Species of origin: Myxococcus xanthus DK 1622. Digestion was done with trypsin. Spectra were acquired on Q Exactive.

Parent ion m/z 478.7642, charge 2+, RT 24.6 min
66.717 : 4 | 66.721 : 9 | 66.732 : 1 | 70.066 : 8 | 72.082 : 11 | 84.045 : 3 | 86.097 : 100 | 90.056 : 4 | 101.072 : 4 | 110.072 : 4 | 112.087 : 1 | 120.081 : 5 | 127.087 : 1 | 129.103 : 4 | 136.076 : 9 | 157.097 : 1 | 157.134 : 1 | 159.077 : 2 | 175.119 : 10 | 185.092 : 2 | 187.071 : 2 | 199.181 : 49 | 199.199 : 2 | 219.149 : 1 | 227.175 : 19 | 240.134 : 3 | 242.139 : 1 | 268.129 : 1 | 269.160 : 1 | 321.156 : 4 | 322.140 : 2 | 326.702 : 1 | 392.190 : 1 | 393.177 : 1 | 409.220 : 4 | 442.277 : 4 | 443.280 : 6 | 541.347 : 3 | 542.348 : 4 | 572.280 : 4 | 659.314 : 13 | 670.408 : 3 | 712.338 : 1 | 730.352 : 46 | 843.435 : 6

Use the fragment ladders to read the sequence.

The 2+ precursor at m/z 478.7642 corresponds to a neutral mass of 955.514 Da.

y-ion ladder, read starting at the C-terminus, from H2O plus a proton (19.018):
y1 175.119: +156.101 = R
y3 409.220: +234.101 = tentatively A + Y, or F + S, or H + P, order unknown
y4 572.280: +163.060 = Y
y5 659.314: +87.034 = S
y6 730.352: +71.038 = A
y7 843.435: +113.083 = L/I
End of the y ladder to MH+: 113.09 = L/I

These singly charged ions give only part of the sequence: LLASY<gap 234.101>R. L = Leu or Ile.

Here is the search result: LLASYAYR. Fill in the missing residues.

Gap 234.101 -> AY (234.100)
Total: 955.513 Da calculated, 955.514 Da from the precursor.

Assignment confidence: 0.99
Ion assignments:
86.097  immonium L/I
112.087  immonium R-NH3
136.076  immonium Y
159.077  int AS
175.119  y1
199.181  a2
227.175  b2
321.156  y2-NH3
322.140  int ASY
392.190  y3-NH3
393.177  int ASYA
409.220  y3
572.280  y4
659.314  y5
712.338  y6-H2O
730.352  y6
843.435  y7